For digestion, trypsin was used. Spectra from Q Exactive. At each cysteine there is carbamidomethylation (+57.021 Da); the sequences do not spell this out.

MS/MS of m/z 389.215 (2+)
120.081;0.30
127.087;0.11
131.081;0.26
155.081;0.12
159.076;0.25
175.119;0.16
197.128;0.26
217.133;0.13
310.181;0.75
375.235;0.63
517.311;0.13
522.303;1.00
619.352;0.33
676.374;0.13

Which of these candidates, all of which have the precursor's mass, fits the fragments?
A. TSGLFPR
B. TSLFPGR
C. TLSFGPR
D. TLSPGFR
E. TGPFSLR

Candidate E, TGPFSLR. For the b and y ions, the match counts are 2 for A, 2 for B, 2 for C, 2 for D and 7 for E.

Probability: 99%
Ions assigned:
mz,ion
522.30,y4
310.18,y5(2+)
375.24,y3
619.35,y5
120.08,imm(F)
131.08,a2
159.08,b2
175.12,y1
676.37,y6
155.08,internal GP
127.09,internal GP-CO